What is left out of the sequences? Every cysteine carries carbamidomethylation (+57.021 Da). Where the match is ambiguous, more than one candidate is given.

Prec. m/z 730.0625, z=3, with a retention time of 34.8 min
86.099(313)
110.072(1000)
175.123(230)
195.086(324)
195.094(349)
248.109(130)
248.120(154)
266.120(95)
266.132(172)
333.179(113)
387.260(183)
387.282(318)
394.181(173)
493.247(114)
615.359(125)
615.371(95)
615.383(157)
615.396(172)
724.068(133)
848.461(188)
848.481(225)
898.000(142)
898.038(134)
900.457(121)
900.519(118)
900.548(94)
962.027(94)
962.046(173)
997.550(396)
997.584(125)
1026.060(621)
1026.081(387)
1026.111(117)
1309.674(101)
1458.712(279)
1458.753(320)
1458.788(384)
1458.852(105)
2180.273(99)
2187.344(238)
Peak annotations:
y5	615.383
y8 +GLD	900.519
y16++	848.481
y17++ +V	898.000
y18++ +Q	962.046
y19++ +A	997.550
y20++ +G	1026.060
b2 +HG	195.086
b3 +A	266.120
b4 +Q	394.181
b5 +V	493.247
b15	1458.788
b3-H2O	248.109
parent-H2O+++	724.068
L/I immonium	86.099
H immonium	110.072
Putative peptide: HGAQVSGIPLRGDGLDLDVLR [good, 90%]
Formula: C94H158N30O30; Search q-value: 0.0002; Protein match: Aminotransferase class I/classII large domain-containing protein (SGL43_02451, A0ABN8UYR5); Measured neutral mass: 2187.166 Da

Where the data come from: The sample was prepared from Streptomyces globisporus. Streptomyces isolates from the rhizosphere of wild medicinal plants are screened for novel bioactive compounds, with shotgun proteomics used to support discovery and characterization. Isolates were grown in ISP-4 broth for three days and their intracellular proteins were profiled. Experimental condition: material: mycelium; setting: rhizosphere isolate of wild medicinal plants; medium: ISP-4 broth; time: 3 days growth; extract: intracellular proteins, tryptic digest. Proteolysis was carried out with trypsin. Instrument used: TripleTOF 5600.